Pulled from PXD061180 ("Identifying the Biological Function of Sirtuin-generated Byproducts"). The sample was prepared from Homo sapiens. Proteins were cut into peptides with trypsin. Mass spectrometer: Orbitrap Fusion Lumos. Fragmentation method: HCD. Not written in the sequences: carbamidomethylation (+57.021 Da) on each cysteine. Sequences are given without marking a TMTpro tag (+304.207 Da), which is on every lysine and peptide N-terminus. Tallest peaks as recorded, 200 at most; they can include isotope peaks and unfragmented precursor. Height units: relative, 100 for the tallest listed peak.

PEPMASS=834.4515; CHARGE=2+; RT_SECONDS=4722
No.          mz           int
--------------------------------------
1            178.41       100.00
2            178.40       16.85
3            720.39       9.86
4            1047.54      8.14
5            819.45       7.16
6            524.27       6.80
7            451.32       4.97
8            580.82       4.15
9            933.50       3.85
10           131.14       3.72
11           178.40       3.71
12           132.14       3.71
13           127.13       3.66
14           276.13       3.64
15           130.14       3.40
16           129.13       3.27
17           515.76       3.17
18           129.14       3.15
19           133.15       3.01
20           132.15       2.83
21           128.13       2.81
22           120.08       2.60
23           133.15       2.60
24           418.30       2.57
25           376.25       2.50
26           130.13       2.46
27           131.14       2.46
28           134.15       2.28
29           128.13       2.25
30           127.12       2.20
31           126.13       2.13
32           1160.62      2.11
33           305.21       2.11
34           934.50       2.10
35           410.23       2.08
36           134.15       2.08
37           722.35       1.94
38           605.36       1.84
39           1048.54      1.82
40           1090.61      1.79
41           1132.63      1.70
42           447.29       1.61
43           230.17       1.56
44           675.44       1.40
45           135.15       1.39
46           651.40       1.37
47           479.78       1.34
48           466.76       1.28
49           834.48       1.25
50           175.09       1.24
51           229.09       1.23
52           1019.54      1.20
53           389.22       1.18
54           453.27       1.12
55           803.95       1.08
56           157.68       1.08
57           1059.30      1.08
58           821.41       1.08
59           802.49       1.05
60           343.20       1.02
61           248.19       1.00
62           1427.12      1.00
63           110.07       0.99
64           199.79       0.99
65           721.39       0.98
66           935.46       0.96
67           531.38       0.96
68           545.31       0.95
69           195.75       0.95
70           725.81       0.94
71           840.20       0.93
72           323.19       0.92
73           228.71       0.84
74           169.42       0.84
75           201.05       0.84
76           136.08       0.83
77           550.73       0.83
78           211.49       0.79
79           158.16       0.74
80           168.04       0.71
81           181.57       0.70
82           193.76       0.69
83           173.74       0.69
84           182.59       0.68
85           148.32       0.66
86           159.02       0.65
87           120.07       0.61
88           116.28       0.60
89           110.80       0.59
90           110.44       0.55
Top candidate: AAGTDVNNIFQLT
Estimated confidence: 0.99
Calculated monoisotopic mass: 1666.8851 Da | Mass error: +2.0 ppm | Backbone bonds with an ion: 9 of 12 | Protein's organism: Homo sapiens | Neutral mass: 1666.888 Da
Annotation:
120.07  y1
120.08  immonium F
126.13  reporter ion
127.12  reporter ion
127.13  reporter ion
128.13  reporter ion
128.13  reporter ion
129.13  reporter ion
129.14  reporter ion
130.13  reporter ion
130.14  reporter ion
131.14  reporter ion
131.14  reporter ion
132.14  reporter ion
132.15  reporter ion
133.15  reporter ion
133.15  reporter ion
134.15  reporter ion
134.15  reporter ion
135.15  reporter ion
305.21  intact tag
343.20  y3-H2O
376.25  b1
447.29  b2
605.36  b4
720.39  b5
721.39  b5 isotope
819.45  b6
933.50  b7
934.50  b7 isotope
1019.54  a8
1047.54  b8
1048.54  b8 isotope
1132.63  a9
1160.62  b9